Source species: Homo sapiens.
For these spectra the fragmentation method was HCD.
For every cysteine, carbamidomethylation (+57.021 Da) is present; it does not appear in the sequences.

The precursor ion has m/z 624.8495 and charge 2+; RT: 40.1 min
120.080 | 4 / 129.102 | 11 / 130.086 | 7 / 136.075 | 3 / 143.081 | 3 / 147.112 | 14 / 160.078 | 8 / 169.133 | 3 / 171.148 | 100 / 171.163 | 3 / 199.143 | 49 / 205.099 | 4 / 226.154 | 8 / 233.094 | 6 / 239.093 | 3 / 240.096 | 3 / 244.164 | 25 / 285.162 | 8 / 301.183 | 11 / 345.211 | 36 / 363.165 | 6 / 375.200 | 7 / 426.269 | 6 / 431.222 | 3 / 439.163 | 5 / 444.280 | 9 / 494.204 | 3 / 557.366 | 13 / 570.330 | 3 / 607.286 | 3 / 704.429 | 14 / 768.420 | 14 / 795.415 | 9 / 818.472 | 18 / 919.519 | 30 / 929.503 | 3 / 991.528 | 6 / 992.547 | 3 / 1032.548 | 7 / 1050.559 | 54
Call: VVMTNFIVTPK (confidence 0.99)
Mods: none
Calculated mass: 1247.6948 Da
Backbone bonds with an ion: 9 of 10
Organism: Homo sapiens
Neutral mass: 1247.684 Da
Order not shown by the fragments: none
Explained peaks: imm. F (120.080); y1-18 (129.102); y1-17 (130.086); y1 (147.112); a2 (171.148); b2 (199.143); internal MT-28 (205.099); y2-18 (226.154); internal MT (233.094); y2 (244.164); y3 (345.211); internal TNF (363.165); internal NFI (375.200); y4-18 (426.269); y4 (444.280); internal MTNF (494.204); y5 (557.366); y6 (704.429); y7 (818.472); y8 (919.519); y9-18 (1032.548); y9 (1050.559)